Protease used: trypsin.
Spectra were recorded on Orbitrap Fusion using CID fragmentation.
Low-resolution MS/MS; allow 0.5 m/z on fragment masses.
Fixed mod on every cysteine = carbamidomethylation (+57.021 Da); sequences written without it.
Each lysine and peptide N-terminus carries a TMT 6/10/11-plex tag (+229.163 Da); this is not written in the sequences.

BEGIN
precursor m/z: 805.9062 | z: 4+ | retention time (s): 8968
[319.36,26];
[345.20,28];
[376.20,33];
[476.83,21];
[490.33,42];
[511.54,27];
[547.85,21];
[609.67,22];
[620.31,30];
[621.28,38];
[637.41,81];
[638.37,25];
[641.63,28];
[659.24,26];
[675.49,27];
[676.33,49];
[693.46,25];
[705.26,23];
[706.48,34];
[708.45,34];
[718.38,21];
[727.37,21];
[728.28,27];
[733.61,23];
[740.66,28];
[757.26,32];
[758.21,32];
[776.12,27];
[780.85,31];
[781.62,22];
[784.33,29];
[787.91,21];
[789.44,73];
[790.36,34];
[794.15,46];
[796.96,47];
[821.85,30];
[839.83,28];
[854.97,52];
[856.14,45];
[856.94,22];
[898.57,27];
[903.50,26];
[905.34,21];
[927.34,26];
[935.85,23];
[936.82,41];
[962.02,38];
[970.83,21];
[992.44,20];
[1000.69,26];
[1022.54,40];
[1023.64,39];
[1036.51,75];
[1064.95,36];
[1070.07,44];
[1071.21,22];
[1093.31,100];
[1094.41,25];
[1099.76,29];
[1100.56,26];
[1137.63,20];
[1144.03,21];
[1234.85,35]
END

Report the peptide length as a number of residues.
Residue count: 24.

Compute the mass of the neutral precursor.
3219.596 Da; that is (m/z − 1.00728) times 4.

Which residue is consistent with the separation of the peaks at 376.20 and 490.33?
The difference is 114.13, which corresponds to asparagine (N), residue mass 114.04.

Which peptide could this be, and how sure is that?
TDVCVFAAQEDLETMQAFAQVFNK
Reliability: 99%

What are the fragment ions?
[(319.36, "y3^2+"), (376.20, "y1"), (490.33, "y2"), (637.41, "y3"), (638.37, "y3 isotope"), (705.26, "b4"), (718.38, "y4-18"), (780.85, "b12-18^2+"), (821.85, "y12^2+"), (935.85, "y14^2+"), (1000.69, "y15^2+"), (1022.54, "b7"), (1064.95, "y16^2+"), (1070.07, "b17^2+"), (1144.03, "b18^2+")]